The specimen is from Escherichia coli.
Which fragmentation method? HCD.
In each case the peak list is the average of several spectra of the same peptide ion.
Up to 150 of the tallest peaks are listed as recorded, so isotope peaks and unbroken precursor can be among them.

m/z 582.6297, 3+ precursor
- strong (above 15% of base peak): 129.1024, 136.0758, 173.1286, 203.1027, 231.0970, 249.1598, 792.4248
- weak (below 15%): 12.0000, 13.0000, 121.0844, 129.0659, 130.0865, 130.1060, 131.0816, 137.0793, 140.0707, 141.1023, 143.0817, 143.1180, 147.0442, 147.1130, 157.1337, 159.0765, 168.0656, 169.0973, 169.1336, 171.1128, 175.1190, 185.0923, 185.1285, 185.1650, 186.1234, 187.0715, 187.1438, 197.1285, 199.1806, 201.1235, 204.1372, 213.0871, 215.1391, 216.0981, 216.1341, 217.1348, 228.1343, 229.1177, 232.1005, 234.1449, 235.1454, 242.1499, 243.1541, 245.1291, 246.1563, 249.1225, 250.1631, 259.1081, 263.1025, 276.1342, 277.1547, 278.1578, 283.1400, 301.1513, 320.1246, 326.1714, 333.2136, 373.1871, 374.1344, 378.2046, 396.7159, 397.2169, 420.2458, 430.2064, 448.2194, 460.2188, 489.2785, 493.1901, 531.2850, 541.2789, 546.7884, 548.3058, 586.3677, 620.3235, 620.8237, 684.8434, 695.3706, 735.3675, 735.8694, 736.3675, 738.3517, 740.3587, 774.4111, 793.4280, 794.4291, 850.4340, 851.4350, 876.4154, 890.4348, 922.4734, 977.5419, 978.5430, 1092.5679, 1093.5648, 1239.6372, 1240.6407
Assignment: YLTEFDGKPFQSVSK - 99%
Modified residues: none | Calculated monoisotopic mass: 1744.8672 Da | Explained intensity: 68% | Bonds covered: 12 of 14 | Order not shown by the fragments: Y1-L2, G7-K8
Marked peaks: immonium Y (136.0758) | a2+ (249.1598) | y7+ (792.4248) | y1-H2O+ (129.1024) | int TE (231.0970) | int TE-CO (203.1027) | b2+ (277.1547) | y2+ (234.1449) | y7+ 13C (793.4280) | int GK (186.1234) | y1+ (147.1130) | y13++ (735.3675) | y13++ 13C (735.8694) | a2+ 13C (250.1631) | immonium Y 13C (137.0793) | y11++ (620.3235) | y1-NH3+ (130.0865) | int PFQ (373.1871) | int LT (215.1391) | y9+ (977.5419) | int LT-H2O (197.1285) | int PF-CO (217.1348) | y4+ (420.2458) | y11++ 13C (620.8237) | y10+ (1092.5679) | int PF (245.1291) | y13++ 13C2 (736.3675) | y7++ (396.7159) | int LT-CO (187.1438) | y11+ (1239.6372) | int QS (216.0981) | y2-H2O+ (216.1341) | y6+ (695.3706) | y7+ 13C2 (794.4291) | y5+ (548.3058) | y11+ 13C (1240.6407) | y9+ 13C (978.5430) | y10+ 13C (1093.5648) | int PFQS (460.2188) | int DGK (301.1513) | int TE-H2O (213.0871) | int TEFD (493.1901) | y12++ (684.8434) | y2+ 13C (235.1454) | y9++ (489.2785) | b2+ 13C (278.1578) | y10++ (546.7884) | y7-H2O+ (774.4111) | int FDGK (448.2194) | y3+ (333.2136) | y7++ 13C (397.2169) | int FD (263.1025) | y1-H2O+ 13C (130.1060) | b3+ (378.2046) | int TE 13C (232.1005) | int FDG (320.1246) | int FQ (276.1342)